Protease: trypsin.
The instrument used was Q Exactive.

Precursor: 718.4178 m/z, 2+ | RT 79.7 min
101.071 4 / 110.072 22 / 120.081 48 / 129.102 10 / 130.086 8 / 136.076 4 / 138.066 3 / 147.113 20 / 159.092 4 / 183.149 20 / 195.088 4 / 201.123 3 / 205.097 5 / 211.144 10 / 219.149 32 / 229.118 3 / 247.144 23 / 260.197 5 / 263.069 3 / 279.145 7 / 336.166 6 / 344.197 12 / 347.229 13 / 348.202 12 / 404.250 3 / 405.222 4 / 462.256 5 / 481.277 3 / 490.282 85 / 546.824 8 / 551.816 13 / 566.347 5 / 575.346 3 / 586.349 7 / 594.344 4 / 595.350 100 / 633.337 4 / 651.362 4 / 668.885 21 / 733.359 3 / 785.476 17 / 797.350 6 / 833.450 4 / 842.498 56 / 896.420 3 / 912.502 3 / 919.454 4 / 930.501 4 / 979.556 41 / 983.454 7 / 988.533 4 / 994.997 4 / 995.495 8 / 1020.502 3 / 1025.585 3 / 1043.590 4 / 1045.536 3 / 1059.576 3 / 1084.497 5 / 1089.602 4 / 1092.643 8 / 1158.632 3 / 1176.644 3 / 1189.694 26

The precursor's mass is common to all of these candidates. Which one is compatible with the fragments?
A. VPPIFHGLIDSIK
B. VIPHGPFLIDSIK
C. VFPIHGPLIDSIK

The answer is C, VFPIHGPLIDSIK.

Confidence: 99%
Peak annotations: 147.11 = y(1), 260.20 = y(2), 347.23 = y(3), 462.26 = y(4), 785.48 = y(7), 842.50 = y(8), 979.56 = y(9), 490.28 = y(9)^2, 1092.64 = y(10), 546.82 = y(10)^2, 1189.69 = y(11), 595.35 = y(11)^2, 668.89 = y(12)^2, 247.14 = b(2), 344.20 = b(3), 594.34 = b(5), 651.36 = b(6), 1089.60 = b(10), 1176.64 = b(11), 129.10 = y(1)-18, 130.09 = y(1)-17, 481.28 = y(9)-18^2, 586.35 = y(11)-18^2, 1158.63 = b(11)-18, 219.15 = a(2), 566.35 = a(5), 183.15 = int PI-28, 195.09 = int HG, 201.12 = int SI, 211.14 = int PI, 229.12 = int ID, 348.20 = int PIH, 405.22 = int PIHG, 110.07 = imm H, 120.08 = imm F